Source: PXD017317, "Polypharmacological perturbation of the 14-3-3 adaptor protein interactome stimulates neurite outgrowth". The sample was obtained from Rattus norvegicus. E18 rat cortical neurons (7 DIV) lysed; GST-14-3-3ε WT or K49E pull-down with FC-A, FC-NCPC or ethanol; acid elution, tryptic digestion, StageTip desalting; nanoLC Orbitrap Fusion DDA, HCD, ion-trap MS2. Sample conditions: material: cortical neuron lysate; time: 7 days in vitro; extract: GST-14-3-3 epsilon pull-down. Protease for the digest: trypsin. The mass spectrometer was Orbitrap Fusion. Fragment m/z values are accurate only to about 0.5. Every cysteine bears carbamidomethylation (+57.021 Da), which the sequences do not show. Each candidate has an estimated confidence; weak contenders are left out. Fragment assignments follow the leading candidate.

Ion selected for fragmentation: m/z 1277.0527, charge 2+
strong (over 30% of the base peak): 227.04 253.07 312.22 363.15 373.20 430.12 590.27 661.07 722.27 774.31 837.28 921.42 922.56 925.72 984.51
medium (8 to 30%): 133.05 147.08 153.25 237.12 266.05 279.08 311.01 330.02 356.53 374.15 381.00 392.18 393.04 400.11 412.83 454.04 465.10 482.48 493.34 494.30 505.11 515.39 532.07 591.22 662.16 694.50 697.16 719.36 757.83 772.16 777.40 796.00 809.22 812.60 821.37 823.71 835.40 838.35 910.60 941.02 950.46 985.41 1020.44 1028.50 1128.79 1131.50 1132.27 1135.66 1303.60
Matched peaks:
y1: 147.08
b3: 312.22
y3: 373.20
y3 isotope: 374.15
y4: 430.12
y5: 590.27
y5 isotope: 591.22
y6: 661.07
y6 isotope: 662.16
b6: 722.27
y7: 774.31
b7: 837.28
b7 isotope: 838.35
y8: 921.42
b8: 984.51
b8 isotope: 985.41
y9: 1020.44
b9: 1131.50
y10: 1135.66
b11: 1303.60
Top hit: (-17.03)-QVTCLHDFFGDDDVFIACGPEK (99%)
Elemental formula: C113H161N27O37S2; Theoretical neutral mass: 2552.0988 Da; Precursor error: -3.1 ppm; Share of listed intensity explained: 50%; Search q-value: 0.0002; Source protein: Neuronal migration protein doublecortin (Dcx, Q9ESI7); Position in protein: 235-256; Species: Rattus norvegicus; Stretches of unproven order: Q1-T3, C4-H6, G10-D11, P20-E21